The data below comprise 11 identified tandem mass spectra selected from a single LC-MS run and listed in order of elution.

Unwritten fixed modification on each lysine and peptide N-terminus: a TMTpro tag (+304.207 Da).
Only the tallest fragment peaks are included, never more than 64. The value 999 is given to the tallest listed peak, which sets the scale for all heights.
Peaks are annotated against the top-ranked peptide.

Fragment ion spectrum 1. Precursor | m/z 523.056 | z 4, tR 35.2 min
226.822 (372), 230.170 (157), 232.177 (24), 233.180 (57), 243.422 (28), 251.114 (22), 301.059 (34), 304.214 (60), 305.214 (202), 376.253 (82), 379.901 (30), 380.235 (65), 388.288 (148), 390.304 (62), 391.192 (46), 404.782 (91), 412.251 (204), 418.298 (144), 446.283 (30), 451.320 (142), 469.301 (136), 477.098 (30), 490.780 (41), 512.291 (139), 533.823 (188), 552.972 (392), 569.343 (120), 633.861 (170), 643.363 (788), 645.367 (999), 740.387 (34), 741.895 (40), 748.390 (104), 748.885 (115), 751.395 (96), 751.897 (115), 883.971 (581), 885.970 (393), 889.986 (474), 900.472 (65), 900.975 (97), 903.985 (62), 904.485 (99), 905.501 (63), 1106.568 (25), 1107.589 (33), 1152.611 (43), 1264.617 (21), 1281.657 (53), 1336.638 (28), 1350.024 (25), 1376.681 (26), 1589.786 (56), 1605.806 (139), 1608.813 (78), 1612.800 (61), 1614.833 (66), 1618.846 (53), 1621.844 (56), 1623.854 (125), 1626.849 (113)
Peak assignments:
| m/z | ion |
|---|---|
| 304.214 | y2 2+ |
| 305.214 | whole tag |
| 376.253 | b1 |
| 404.782 | b2 2+ |
| 412.251 | y4 2+ |
| 451.320 | y1 |
| 469.301 | b3 2+ |
| 512.291 | y6 2+ |
| 533.823 | b4 2+ |
| 569.343 | b5 2+ |
| 633.861 | b6 2+ |
| 741.895 | b8 2+ |
| 1152.611 | y7 |
| 1264.617 | y8-NH3 |
| 1281.657 | y8 |
Rank 1: AKEEAESERK
Estimated confidence: very strong
Chemical formula: C71[13C]21H156N18[15N]6O29
Order not shown by the fragments: S7-E8

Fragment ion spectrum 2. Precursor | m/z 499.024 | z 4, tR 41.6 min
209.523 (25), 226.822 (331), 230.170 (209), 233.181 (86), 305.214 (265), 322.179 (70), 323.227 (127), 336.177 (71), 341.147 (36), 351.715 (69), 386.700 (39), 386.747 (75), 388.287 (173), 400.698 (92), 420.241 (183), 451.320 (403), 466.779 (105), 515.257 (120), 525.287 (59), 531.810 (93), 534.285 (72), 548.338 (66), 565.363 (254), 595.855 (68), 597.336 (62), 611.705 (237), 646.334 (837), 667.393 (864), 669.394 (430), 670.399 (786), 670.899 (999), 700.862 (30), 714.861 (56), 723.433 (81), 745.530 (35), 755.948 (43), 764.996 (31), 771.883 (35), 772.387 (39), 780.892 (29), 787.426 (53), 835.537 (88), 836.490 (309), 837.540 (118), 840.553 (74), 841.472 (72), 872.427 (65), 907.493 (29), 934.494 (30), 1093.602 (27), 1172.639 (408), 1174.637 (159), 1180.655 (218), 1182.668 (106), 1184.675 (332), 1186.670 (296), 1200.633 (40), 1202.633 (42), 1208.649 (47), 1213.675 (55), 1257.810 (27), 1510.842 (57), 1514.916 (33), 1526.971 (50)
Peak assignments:
| m/z | ion |
|---|---|
| 305.214 | whole tag |
| 351.715 | y3 2+ |
| 420.241 | b1 |
| 451.320 | y1 |
| 525.287 | y11 3+ |
| 548.338 | y2-NH3 |
| 565.363 | y2 |
| 646.334 | b9 2+ |
| 714.861 | b10 2+ |
| 771.883 | b11 2+ |
| 772.387 | b11 2+ isotope |
| 787.426 | y11 2+ |
| 934.494 | b5-NH3 |
Rank 1: DVERFPAGDHNK
Estimated confidence: strong
Chemical formula: C75[13C]14H139N21[15N]4O26
Order not shown by the fragments: V2-D9

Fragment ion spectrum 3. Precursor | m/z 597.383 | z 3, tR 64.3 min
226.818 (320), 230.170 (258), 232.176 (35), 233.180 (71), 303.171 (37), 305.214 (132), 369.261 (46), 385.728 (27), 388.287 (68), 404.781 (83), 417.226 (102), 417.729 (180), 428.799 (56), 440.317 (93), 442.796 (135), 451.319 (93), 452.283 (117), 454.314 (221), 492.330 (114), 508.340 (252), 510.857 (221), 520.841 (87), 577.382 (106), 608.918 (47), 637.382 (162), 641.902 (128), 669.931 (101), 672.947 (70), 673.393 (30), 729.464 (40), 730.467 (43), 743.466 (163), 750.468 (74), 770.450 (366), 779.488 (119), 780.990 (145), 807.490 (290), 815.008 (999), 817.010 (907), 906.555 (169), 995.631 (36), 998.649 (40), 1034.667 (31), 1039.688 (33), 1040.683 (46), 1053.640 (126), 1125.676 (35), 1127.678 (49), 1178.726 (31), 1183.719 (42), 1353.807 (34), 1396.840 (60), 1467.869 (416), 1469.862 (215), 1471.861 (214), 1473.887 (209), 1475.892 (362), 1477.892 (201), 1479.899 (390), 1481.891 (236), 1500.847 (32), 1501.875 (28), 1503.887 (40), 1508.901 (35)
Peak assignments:
| m/z | ion |
|---|---|
| 305.214 | whole tag |
| 442.796 | b2 2+ |
| 451.319 | y1 |
| 452.283 | b1 |
| 492.330 | b3 2+ |
| 508.340 | y2 |
| 520.841 | b4 2+ |
| 577.382 | b5 2+ |
| 637.382 | y3 |
| 641.902 | b6 2+ |
| 669.931 | y7 2+ |
| 750.468 | y4 |
| 807.490 | y5 |
| 906.555 | y6 |
| 1040.683 | b4 |
Rank 1: FKVGLEGK
Estimated confidence: very strong
Chemical formula: C65[13C]21H143N13[15N]6O20
Order not shown by the fragments: none

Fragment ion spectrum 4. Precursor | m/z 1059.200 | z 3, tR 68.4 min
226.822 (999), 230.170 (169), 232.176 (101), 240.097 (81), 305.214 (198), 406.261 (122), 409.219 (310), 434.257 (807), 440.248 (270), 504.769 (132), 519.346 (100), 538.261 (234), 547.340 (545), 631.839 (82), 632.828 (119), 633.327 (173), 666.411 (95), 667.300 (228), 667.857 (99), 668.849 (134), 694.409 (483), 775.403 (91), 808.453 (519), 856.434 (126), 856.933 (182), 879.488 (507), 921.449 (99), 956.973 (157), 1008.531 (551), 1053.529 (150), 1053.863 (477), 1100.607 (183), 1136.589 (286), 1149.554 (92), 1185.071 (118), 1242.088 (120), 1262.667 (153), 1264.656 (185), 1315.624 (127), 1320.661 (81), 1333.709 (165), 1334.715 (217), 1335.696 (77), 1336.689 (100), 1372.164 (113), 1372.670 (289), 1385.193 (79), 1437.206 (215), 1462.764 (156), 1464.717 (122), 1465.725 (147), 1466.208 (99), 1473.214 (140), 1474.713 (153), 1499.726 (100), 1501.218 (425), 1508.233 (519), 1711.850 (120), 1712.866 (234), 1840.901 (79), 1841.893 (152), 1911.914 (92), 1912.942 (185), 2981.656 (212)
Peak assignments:
| m/z | ion |
|---|---|
| 305.214 | whole tag |
| 406.261 | a1 |
| 409.219 | y3 |
| 434.257 | b1 |
| 519.346 | a2 |
| 538.261 | y4 |
| 547.340 | b2 |
| 631.839 | y7 2+ |
| 666.411 | a3 |
| 667.300 | y5 |
| 694.409 | b3 |
| 808.453 | b4 |
| 856.434 | y11 2+ |
| 856.933 | y11 2+ isotope |
| 879.488 | b5 |
| 1008.531 | b6 |
| 1053.529 | p-NH3 3+ |
| 1053.863 | p-NH3 3+ isotope |
| 1136.589 | b7 |
| 1262.667 | y7 |
| 1264.656 | b8 |
| 1333.709 | y8 |
| 1334.715 | y8 isotope |
| 1335.696 | b9 |
| 1336.689 | b9 isotope |
| 1464.717 | b10 |
| 1465.725 | b19 2+ |
| 1711.850 | y11 |
| 1712.866 | y11 isotope |
| 1840.901 | y12 |
| 1841.893 | y12 isotope |
Rank 1: ELFNAEQQAEYSQAYKEEYAR
Estimated confidence: very strong
Chemical formula: C129[13C]14H213N31[15N]4O46
Order not shown by the fragments: Y11-Q13, Y15-K16, A20-R21

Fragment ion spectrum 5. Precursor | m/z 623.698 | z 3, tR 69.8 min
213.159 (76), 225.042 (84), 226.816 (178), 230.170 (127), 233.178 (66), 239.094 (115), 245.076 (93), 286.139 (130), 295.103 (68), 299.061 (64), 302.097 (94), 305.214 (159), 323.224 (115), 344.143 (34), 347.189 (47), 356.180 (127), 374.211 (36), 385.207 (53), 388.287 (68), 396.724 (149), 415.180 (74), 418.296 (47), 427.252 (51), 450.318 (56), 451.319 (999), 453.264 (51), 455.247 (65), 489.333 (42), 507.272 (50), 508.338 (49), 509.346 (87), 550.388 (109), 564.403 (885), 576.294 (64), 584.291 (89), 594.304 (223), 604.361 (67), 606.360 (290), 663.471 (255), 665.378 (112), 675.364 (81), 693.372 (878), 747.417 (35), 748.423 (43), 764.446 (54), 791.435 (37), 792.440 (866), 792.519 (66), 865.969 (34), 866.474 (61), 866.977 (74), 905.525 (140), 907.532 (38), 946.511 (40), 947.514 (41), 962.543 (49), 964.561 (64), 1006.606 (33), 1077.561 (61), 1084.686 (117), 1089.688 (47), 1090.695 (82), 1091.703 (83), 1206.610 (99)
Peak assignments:
| m/z | ion |
|---|---|
| 213.159 | VL internal |
| 245.076 | DE internal |
| 286.139 | LGD internal |
| 302.097 | GDE internal |
| 305.214 | whole tag |
| 344.143 | DEV internal |
| 385.207 | VLGD internal |
| 415.180 | LGDE internal |
| 451.319 | y1 |
| 507.272 | b2 |
| 564.403 | y2 |
| 576.294 | b3-H2O |
| 594.304 | b3 |
| 663.471 | y3 |
| 665.378 | a4 |
| 675.364 | b4-H2O |
| 693.372 | b4 |
| 764.446 | a5 |
| 792.440 | b5 |
| 792.519 | y4 |
| 905.525 | b6 |
| 907.532 | y5 |
| 962.543 | b7 |
| 964.561 | y6 |
| 1206.610 | b9 |
Rank 1: SDSVVLGDEVIK
Estimated confidence: very strong
Chemical formula: C70[13C]14H143N15[15N]4O27
Order not shown by the fragments: S1-D2

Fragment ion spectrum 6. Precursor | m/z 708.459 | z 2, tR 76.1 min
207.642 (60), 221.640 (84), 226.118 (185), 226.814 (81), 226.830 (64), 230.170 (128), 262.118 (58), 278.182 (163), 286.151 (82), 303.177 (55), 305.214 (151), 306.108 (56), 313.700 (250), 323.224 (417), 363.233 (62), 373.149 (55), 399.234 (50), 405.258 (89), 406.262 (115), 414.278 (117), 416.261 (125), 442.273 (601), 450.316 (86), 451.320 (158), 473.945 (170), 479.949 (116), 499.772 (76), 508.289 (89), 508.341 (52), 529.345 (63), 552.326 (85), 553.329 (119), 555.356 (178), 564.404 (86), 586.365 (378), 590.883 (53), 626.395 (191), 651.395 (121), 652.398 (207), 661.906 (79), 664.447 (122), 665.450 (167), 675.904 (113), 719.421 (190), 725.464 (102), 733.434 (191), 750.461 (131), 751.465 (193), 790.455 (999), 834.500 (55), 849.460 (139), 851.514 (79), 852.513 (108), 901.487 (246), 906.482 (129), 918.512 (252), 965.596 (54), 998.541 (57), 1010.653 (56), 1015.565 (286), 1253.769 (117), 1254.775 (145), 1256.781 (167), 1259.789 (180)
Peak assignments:
| m/z | ion |
|---|---|
| 305.214 | whole tag |
| 406.262 | b1 |
| 451.320 | y1 |
| 553.329 | b2 |
| 564.404 | y2 |
| 652.398 | b3 |
| 665.450 | y3 |
| 751.465 | b4 |
| 834.500 | b5-H2O |
| 852.513 | b5 |
| 965.596 | b6 |
| 1010.653 | y6 |
Rank 1: TFVVTLK
Estimated confidence: strong
Chemical formula: C55[13C]14H116N10[15N]4O16
Order not shown by the fragments: none

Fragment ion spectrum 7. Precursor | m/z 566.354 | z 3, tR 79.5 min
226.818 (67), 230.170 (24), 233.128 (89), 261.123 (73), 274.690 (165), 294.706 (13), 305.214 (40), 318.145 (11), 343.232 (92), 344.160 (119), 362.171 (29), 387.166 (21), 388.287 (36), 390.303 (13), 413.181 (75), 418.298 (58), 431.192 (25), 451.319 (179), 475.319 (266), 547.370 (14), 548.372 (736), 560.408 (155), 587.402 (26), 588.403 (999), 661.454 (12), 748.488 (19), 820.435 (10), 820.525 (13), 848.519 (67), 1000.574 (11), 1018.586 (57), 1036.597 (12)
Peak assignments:
| m/z | ion |
|---|---|
| 233.128 | PY-CO internal |
| 261.123 | PY internal |
| 274.690 | y2 2+ |
| 305.214 | whole tag |
| 344.160 | PYT-H2O internal |
| 362.171 | PYT internal |
| 390.303 | a1 |
| 418.298 | b1 |
| 451.319 | y1 |
| 475.319 | b2 |
| 548.372 | y2 |
| 560.408 | a3 |
| 588.403 | b3 |
| 661.454 | y3 |
| 748.488 | y4 |
| 820.525 | a5 |
| 848.519 | b5 |
| 1018.586 | b7-H2O |
| 1036.597 | b7 |
Rank 1: LGIPYTSLPK
Estimated confidence: very strong
Chemical formula: C68[13C]14H135N13[15N]4O20
Order not shown by the fragments: P4-Y5

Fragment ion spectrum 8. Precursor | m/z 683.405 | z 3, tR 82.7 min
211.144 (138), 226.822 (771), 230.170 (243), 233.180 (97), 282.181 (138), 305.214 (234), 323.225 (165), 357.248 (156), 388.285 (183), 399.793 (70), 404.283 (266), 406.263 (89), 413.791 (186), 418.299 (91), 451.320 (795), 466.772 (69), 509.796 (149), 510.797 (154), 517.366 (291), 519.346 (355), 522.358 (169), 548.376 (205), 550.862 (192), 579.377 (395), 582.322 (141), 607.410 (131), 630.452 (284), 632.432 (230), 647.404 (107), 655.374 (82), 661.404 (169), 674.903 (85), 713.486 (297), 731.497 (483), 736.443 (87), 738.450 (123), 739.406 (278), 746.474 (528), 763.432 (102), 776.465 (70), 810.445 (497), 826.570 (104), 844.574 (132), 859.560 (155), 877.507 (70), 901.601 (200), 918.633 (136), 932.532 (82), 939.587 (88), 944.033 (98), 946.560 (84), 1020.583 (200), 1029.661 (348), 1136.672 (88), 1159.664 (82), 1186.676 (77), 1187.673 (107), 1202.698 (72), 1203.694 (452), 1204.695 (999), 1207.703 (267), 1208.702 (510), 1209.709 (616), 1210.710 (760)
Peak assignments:
| m/z | ion |
|---|---|
| 305.214 | whole tag |
| 404.283 | b1 |
| 451.320 | y1 |
| 466.772 | y6 2+ |
| 607.410 | y3 |
| 738.450 | y4 |
| 776.465 | b5 |
| 932.532 | y6 |
| 1159.664 | y9 |
Rank 1: VAIMGLGGLGHMGVK
Estimated confidence: strong
Chemical formula: C79[13C]14H160N20[15N]4O22S2
Order not shown by the fragments: A2-G5, G7-L9, G10-H11, G13-V14

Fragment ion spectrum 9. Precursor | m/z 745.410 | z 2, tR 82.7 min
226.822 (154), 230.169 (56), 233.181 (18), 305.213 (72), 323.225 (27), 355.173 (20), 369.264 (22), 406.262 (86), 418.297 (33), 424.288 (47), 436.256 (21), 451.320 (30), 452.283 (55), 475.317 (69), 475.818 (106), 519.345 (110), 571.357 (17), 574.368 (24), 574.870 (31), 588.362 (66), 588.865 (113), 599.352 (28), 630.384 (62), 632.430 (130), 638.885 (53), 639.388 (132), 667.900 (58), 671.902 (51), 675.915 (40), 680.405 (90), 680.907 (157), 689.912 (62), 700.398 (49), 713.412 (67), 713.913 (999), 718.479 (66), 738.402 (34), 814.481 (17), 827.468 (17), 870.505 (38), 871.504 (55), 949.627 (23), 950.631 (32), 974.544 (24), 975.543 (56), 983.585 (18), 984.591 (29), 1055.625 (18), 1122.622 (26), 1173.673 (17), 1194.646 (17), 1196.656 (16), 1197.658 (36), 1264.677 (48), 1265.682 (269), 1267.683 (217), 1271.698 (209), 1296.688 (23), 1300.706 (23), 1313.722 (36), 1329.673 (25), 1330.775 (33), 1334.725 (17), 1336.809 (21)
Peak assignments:
| m/z | ion |
|---|---|
| 305.213 | whole tag |
| 424.288 | a1 |
| 452.283 | b1 |
| 571.357 | a2 |
| 599.352 | b2 |
| 700.398 | b3 |
| 713.412 | p-CH4SO 2+ |
| 827.468 | y9-CH4SO |
| 870.505 | b5 |
| 974.544 | y10-CH4SO |
| 983.585 | b6 |
Rank 1: FFTIGLAGGM(ox)R
Estimated confidence: strong
Chemical formula: C62[13C]7H109N15[15N]2O17S
Order not shown by the fragments: I4-G5, A7-R11

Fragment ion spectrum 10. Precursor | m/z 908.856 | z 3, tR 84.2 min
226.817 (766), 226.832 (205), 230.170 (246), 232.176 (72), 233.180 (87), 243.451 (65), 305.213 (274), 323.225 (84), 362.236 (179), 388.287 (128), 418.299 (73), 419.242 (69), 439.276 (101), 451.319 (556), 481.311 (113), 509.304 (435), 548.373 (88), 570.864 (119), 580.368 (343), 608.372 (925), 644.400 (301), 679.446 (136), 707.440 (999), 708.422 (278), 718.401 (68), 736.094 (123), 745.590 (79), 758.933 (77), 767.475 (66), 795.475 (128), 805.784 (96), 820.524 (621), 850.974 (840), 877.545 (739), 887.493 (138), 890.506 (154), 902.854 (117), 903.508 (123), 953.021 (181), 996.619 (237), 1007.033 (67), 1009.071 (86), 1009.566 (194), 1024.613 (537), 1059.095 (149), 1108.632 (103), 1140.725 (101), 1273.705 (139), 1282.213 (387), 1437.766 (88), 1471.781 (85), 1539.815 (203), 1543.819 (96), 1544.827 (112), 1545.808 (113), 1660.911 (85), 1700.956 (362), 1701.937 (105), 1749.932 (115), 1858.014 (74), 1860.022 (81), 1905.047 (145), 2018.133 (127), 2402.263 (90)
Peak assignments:
| m/z | ion |
|---|---|
| 305.213 | whole tag |
| 362.236 | b1 |
| 451.319 | y1 |
| 481.311 | a2 |
| 509.304 | b2 |
| 570.864 | y4 2+ |
| 580.368 | y2 |
| 608.372 | b3 |
| 644.400 | y5 2+ |
| 679.446 | a4 |
| 707.440 | b4 |
| 708.422 | y3 |
| 758.933 | y7 2+ |
| 820.524 | b5 |
| 850.974 | y9 2+ |
| 877.545 | b6 |
| 902.854 | p-H2O 3+ |
| 953.021 | y11 2+ |
| 996.619 | a7 |
| 1009.071 | b13 2+ |
| 1009.566 | y12 2+ |
| 1024.613 | b7 |
| 1059.095 | y13 2+ |
| 1108.632 | y14 2+ |
| 1140.725 | y4 |
| 1437.766 | b11 |
| 1700.956 | y9 |
| 1905.047 | y11 |
| 2018.133 | y12 |
Rank 1: GFVVLGFPSNDFKQEK
Estimated confidence: very strong
Chemical formula: C109[13C]21H201N23[15N]6O33
Order not shown by the fragments: P8-S9, N10-D11

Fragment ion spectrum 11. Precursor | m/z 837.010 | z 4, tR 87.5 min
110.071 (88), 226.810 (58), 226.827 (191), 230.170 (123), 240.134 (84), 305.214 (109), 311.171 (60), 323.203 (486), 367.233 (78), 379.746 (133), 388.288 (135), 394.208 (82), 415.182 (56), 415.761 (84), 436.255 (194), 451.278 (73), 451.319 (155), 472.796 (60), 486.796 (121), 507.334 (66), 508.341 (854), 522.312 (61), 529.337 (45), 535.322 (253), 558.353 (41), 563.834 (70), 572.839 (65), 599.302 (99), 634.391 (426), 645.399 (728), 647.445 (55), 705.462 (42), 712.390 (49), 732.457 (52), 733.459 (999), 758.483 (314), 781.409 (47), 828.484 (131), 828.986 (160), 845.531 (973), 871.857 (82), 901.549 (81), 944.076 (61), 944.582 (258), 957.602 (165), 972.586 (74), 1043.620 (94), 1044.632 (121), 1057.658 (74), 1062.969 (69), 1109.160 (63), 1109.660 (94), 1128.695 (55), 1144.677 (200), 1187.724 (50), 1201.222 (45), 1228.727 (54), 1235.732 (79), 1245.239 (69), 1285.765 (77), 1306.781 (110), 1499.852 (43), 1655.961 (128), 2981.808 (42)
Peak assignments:
| m/z | ion |
|---|---|
| 110.071 | H immonium |
| 240.134 | PAA internal |
| 305.214 | whole tag |
| 311.171 | PAAA internal |
| 323.203 | y3 2+ |
| 367.233 | VVPA internal |
| 379.746 | y4 2+ |
| 415.182 | PSET internal |
| 436.255 | b1 |
| 451.319 | y1 |
| 472.796 | y6 2+ |
| 508.341 | y2 |
| 529.337 | y7 2+ |
| 535.322 | b2 |
| 599.302 | PSETLA internal |
| 634.391 | b3 |
| 645.399 | y3 |
| 705.462 | a4 |
| 733.459 | b4 |
| 758.483 | y4 |
| 828.484 | y13 2+ |
| 828.986 | y13 2+ isotope |
| 845.531 | b11 2+ |
| 901.549 | b6 |
| 944.582 | y6 |
| 972.586 | b7 |
| 1043.620 | b8 |
| 1044.632 | y14 2+ |
| 1057.658 | y7 |
| 1109.160 | b16 2+ |
| 1109.660 | b16 2+ isotope |
| 1128.695 | y8 |
| 1144.677 | b9 |
| 1201.222 | b18 2+ |
| 1235.732 | b19-H2O 2+ |
| 1285.765 | b20-NH3 2+ |
| 1306.781 | y20 2+ |
| 1655.961 | y13 |
Rank 1: MVVVPAAATIKPSETLALSVLHGK
Estimated confidence: very strong
Chemical formula: C134[13C]21H265N31[15N]6O40S
Order not shown by the fragments: P5-A6, P12-L16, S19-V20

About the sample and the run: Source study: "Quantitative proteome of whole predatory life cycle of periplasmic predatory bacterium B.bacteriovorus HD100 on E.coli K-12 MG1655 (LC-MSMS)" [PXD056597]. The sample was prepared from Bdellovibrio bacteriovorus HD100. Recorded for this sample: strain: HD100 and K-12 MG1655; material: cell pellet; genotype: wild type; medium: Ca/HEPES buffer. The peptides come from proteins digested with trypsin. The experiment used Orbitrap Fusion Lumos as its mass spectrometer.